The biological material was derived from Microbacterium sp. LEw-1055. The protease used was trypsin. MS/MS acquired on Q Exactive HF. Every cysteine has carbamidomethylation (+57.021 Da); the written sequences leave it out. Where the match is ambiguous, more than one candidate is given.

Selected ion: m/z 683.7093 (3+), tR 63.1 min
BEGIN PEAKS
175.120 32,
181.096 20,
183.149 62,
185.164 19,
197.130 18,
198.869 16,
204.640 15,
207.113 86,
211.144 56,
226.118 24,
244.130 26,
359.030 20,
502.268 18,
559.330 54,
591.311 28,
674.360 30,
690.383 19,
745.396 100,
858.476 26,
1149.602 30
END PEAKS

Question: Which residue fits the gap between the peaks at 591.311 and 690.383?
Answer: The separation is 99.072, consistent with valine (V) at residue mass 99.068.

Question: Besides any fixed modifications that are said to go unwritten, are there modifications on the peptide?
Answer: No reportable modification.

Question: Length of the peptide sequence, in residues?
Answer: The peptide is 17 residues long.

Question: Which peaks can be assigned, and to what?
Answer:
- 175.120: y1
- 559.330: y4
- 674.360: y5
- 745.396: y6
- 858.476: y7
- 1149.602: y9
- 591.311: b5
- 690.383: b6
- 207.113: a2
- 183.149: PI-28 internal
- 197.130: VP internal
- 211.144: PI internal
- 244.130: DK internal
- 502.268: PIYQ internal

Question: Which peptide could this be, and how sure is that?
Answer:
* AYDKLVPIYQIADKQQR (very high)

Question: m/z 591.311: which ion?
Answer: The peak at m/z 591.311 belongs to b5, i.e. the first 5 residues (AYDKL), charge 1+.

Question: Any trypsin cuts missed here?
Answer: Cleavage did not occur after K4 and K14; the total is 2.

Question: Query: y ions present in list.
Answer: y1, y4, y5, y6, y7 and y9.

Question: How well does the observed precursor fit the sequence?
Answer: Taking 683.7091 as the calculated m/z, the error equals +0.3 ppm.